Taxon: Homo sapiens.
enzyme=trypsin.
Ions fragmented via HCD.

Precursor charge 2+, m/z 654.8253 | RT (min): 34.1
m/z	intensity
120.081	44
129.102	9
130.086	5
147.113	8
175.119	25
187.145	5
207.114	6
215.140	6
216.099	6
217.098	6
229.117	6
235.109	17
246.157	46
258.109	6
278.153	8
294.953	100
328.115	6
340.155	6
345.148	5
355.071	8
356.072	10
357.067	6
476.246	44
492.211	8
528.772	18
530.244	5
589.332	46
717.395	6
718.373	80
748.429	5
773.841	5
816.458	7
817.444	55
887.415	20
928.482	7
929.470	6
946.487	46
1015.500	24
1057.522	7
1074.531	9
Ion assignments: 175.119 y1 +R, 246.157 y2 +A, 476.246 y4 +TE, 589.332 y5 +I, 718.373 y6 +Q[Deamidated], 817.444 y7 +V, 946.487 y8 +E, 235.109 b2 +FS, 492.211 b4 +QE, 928.482 y8-18, 929.470 y8-17, 1057.522 y9-17, 528.772 y9-18(2+), 217.098 b2-18, 207.114 a2, 187.145 internal IT-28, 215.140 internal IT, 216.099 internal SQ, 229.117 internal EV, 258.109 internal QE, 120.081 F immonium
Proposed sequence: FSQEVQ[Deamidated]ITEAR
Est. probability: 99%
Elemental formula: C56H89N15O21 | Theoretical neutral mass: 1307.6357 Da | Intensity explained: 66% | Cleavages seen: 8 of 10 | Protein's organism: Homo sapiens | Measured neutral mass: 1307.636 Da | Stretches of unproven order: F1-S2, T8-E9